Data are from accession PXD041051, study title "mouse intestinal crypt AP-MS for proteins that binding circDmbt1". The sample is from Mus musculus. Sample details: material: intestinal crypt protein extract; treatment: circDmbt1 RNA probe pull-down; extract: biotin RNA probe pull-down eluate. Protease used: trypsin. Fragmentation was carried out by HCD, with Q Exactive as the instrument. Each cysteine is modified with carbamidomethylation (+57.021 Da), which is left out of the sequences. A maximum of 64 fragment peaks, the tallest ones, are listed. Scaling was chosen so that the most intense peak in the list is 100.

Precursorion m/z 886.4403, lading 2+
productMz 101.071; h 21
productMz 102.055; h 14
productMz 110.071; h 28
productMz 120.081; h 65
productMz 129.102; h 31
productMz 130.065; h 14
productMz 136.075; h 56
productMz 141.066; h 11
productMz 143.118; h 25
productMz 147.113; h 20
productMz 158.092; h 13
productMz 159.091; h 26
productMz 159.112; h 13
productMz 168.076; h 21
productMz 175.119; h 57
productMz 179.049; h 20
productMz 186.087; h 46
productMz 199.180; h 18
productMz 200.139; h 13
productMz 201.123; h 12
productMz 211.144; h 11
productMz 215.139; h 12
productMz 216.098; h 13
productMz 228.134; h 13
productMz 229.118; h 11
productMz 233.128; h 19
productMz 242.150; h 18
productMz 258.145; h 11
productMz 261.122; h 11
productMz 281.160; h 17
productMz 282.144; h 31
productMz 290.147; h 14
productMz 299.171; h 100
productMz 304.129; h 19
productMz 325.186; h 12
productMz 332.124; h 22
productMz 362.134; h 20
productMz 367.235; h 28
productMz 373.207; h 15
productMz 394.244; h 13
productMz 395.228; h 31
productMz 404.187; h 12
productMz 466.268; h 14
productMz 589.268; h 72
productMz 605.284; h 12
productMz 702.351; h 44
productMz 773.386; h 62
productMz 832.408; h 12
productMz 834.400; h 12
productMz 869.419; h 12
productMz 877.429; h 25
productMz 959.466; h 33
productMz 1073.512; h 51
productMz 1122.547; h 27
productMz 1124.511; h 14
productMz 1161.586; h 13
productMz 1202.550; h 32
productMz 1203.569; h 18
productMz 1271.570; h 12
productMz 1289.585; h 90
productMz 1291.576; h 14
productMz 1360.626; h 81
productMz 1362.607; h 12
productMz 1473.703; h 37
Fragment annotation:
- a1, 101.071
- E immonium, 102.055
- a2, 158.092
- W immonium, 159.091
- b2-H2O, 168.076
- y1, 175.119
- b2, 186.087
- ALG internal, 242.150
- b3-H2O, 281.160
- b3-NH3, 282.144
- y2, 290.147
- b3, 299.171
- b4-H2O, 394.244
- b4-NH3, 395.228
- y3, 404.187
- b5-NH3, 466.268
- y5, 589.268
- y6, 702.351
- y7, 773.386
- p-H2O^2, 877.429
- y8, 959.466
- y9, 1073.512
- y10, 1202.550
- y11-H2O, 1271.570
- y11, 1289.585
- y12, 1360.626
- y13, 1473.703
Rank 1: QGLLASENWALGQNDR (near certain, 99%)
Mods: none
Formula: C75H118N24O26
Precursor mass error: +0.6 ppm
Share of listed intensity explained: 59%
Cleavages seen: 13 of 15
Species: Mus musculus
Measured neutral mass: 1770.866 Da
Stretches of unproven order: Q1-G2, G12-Q13